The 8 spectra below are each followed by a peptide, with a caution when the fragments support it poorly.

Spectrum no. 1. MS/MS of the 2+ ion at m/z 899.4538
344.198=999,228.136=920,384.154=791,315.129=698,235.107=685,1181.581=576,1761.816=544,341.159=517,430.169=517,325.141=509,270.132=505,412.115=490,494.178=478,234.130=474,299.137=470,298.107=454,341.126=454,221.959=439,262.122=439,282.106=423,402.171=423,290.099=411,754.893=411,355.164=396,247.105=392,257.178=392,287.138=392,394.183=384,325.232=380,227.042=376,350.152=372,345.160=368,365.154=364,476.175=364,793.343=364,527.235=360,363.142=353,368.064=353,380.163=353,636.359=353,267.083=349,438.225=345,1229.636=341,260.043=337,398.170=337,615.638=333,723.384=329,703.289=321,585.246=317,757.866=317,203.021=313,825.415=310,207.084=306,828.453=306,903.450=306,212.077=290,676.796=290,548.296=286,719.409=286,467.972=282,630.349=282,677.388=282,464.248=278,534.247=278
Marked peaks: 548.30 [y5] | 228.14 [b2]
Interpretation: LNINFDIFSGESQVSK
Certainty: low, 60%

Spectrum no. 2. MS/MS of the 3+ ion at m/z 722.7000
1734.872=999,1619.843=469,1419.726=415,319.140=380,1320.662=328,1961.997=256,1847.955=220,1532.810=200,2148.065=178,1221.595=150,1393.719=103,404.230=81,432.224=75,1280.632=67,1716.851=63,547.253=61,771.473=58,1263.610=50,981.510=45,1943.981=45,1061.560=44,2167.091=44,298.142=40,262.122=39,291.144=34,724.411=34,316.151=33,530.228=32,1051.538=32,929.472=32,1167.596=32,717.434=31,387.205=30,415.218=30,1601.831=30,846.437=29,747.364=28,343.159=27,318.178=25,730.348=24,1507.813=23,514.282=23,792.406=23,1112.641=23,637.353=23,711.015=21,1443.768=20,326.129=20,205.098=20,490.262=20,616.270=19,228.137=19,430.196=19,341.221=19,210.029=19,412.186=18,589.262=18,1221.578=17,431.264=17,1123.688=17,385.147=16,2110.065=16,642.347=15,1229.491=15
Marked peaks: 490.26 [y4] | 1061.56 [y9] | 1221.60 [y10] | 1320.66 [y11] | 1419.73 [y12] | 1532.81 [y13] | 1619.84 [y14] | 1734.87 [y15] | 1847.96 [y16] | 1962.00 [y17] | 981.51 [y17(2+)] | 205.10 [b2] | 319.14 [b3] | 432.22 [b4] | 547.25 [b5] | 747.36 [b7] | 846.44 [b8] | 1601.83 [y14-18] | 1716.85 [y15-18] | 1943.98 [y17-18] | 530.23 [b5-17] | 616.27 [b6-18] | 730.35 [b7-17] | 291.14 [a3] | 404.23 [a4] | 298.14 [internal IDS-18] | 316.15 [internal IDS] | 343.16 [internal NID] | 415.22 [internal DSLV] | 430.20 [internal NIDS]
Interpretation: GFNIDSLVVC[+57.0215]NTEVKDLSR
Certainty: very high, 99%
Modifications: carbamidomethylation on C10
Chemical formula: C92H152N26O32S
Calculated mass: 2165.0787 Da
Matched intensity: 79%

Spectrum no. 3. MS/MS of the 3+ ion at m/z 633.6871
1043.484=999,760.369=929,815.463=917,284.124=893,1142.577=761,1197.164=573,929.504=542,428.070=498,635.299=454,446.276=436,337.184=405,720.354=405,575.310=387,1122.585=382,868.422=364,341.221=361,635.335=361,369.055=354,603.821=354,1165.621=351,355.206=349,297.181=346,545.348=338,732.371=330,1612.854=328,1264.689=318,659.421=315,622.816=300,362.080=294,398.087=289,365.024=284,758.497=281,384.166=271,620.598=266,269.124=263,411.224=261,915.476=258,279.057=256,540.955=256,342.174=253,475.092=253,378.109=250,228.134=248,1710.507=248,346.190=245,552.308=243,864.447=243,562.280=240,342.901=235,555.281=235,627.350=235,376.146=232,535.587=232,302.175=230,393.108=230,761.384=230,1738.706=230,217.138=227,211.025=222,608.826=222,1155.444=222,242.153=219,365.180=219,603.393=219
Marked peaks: 446.28 [y4] | 545.35 [y5] | 760.37 [b7] | 1043.48 [b10] | 1142.58 [b11]
Interpretation: C[+57.0215]RSSGLVPDAVVLVATVR
Certainty: high, 90%
Modifications: carbamidomethylation on C1
Chemical formula: C81H143N25O25S
Calculated mass: 1898.0408 Da
Matched intensity: 16%

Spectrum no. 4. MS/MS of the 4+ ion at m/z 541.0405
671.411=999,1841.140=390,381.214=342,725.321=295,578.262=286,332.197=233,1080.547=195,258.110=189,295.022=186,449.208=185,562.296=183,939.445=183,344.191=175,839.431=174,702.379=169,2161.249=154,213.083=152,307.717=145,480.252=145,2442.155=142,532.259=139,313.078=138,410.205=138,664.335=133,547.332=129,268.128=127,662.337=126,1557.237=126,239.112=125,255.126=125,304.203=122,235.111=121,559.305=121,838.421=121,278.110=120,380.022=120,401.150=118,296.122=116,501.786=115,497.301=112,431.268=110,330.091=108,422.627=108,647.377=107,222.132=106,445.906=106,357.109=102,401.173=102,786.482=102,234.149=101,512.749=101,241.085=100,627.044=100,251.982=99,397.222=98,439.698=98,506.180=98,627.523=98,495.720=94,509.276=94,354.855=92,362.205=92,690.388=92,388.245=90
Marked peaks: 547.33 [y4] | 381.21 [y6(2+)] | 449.21 [b3] | 562.30 [b4]
Interpretation: REYLLEELGEAPVDLMRK
Certainty: low, 60%

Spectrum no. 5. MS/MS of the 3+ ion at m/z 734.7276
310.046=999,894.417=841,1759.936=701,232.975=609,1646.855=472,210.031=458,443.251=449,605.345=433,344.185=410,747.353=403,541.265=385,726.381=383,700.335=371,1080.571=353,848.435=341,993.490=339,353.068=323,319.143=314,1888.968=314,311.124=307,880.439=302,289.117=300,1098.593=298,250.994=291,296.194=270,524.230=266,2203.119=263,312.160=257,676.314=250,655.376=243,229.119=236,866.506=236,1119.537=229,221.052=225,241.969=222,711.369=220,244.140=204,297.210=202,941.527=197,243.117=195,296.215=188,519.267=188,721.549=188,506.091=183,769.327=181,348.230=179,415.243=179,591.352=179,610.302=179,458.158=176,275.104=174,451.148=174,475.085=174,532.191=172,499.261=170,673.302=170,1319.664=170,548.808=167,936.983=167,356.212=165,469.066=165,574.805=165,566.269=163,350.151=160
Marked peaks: 676.31 [y6] | 747.35 [y7] | 894.42 [y8] | 993.49 [y9] | 1646.86 [y16] | 1759.94 [y17] | 1888.97 [y18] | 443.25 [b4] | 548.81 [b11(2+)] | 605.35 [b12(2+)] | 296.19 [b3-18] | 344.19 [internal TLE]
Interpretation: VTLELGGKSPNIVFADADLDK
Certainty: high, 90%
Modifications: none
Chemical formula: C98H160N24O33
Calculated mass: 2201.1580 Da
Matched intensity: 28%

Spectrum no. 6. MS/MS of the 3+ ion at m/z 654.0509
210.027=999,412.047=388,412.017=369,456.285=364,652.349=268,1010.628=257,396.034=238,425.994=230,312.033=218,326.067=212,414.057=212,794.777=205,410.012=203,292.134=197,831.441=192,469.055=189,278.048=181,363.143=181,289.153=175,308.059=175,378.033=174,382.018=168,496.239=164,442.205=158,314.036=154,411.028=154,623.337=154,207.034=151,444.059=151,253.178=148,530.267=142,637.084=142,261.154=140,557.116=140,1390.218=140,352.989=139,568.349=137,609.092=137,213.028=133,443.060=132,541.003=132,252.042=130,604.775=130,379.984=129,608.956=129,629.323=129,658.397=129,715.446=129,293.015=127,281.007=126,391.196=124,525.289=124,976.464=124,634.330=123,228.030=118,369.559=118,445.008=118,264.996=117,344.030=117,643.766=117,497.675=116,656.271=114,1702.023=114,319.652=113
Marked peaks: 715.45 [y6] | 456.29 [y8(2+)] | 1010.63 [y9] | 525.29 [b9(2+)] | 623.34 [b11(2+)]
Interpretation: KFVELFADVPVKDILAR
Certainty: low, 60%

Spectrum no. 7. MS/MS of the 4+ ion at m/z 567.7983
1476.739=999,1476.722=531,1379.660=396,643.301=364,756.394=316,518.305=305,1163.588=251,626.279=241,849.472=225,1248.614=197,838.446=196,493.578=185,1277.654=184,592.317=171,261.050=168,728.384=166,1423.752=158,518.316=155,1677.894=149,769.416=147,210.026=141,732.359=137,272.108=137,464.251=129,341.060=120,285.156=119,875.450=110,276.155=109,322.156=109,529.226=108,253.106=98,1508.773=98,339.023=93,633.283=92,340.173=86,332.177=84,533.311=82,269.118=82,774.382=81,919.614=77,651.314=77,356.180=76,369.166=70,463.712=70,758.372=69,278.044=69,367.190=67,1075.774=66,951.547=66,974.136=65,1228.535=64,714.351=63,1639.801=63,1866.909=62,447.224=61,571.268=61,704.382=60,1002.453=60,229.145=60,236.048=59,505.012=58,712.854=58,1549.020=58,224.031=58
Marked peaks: 518.31 [y4] | 875.45 [y7] | 1163.59 [y9] | 1423.75 [y11] | 633.28 [b7] | 732.36 [b8] | 529.23 [b6-17] | 714.35 [b8-18] | 1248.61 [b12-17]
Interpretation: SGKEGSSVLFIC[+57.0215]KDELPFVR
Certainty: high, 90%
Modifications: carbamidomethylation on C12
Chemical formula: C101H162N26O31S
Calculated mass: 2267.1620 Da
Matched intensity: 16%

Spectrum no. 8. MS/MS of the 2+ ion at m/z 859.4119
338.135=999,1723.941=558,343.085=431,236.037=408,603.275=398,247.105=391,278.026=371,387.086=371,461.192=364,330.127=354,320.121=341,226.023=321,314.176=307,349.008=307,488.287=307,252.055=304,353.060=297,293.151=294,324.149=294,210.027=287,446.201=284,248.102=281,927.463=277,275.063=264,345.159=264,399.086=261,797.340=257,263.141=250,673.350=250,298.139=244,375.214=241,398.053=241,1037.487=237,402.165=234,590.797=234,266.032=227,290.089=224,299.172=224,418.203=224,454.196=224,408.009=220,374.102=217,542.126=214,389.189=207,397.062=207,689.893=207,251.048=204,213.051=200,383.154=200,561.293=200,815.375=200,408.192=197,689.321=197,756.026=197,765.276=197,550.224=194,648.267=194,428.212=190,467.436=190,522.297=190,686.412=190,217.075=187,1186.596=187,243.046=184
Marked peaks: 561.29 [y5] | 590.80 [y10(2+)] | 338.14 [b3] | 320.12 [b3-18]
Interpretation: SSYVTTEEFIDEVAK
Certainty: low, 60%

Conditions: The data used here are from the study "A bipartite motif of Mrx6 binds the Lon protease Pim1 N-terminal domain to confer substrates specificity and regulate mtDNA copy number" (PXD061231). The origin of the sample is Saccharomyces cerevisiae. Peptides were generated by digestion with trypsin. The instrument used was impact II. Note that fragments of known charge are reported as if singly charged.